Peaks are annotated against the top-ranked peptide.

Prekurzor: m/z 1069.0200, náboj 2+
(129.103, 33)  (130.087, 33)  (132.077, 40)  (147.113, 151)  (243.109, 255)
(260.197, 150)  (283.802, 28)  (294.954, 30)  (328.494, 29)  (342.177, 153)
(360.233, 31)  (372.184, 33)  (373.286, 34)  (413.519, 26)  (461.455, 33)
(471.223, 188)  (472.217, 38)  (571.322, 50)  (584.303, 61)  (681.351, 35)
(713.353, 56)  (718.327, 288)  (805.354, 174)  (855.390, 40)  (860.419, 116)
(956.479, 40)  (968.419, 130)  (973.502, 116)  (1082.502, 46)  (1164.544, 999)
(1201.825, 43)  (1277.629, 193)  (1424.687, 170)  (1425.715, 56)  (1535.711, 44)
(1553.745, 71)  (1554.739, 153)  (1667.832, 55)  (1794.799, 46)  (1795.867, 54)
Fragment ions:
147.11: y1
718.33: y6
805.35: y7
968.42: y8
1164.54: y10
1277.63: y11
1424.69: y12
1553.75: y13
1795.87: y15
243.11: b2
342.18: b3
471.22: b4
584.30: b5
713.35: b6
860.42: b7
973.50: b8
129.10: y1-H2O
130.09: y1-NH3
1535.71: y13-H2O
956.48: b8-NH3
Call: NQVEIEFLPVYSPSEEEK
How sure: 0.99
Mods: none
Formula: C96H145N21O34
Monoisotopic mass: 2136.0263 Da
Precursor mass error: -0.4 ppm
Measured neutral mass: 2136.025 Da

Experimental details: The sample was taken from Homo sapiens. The peptide ions were fragmented by HCD.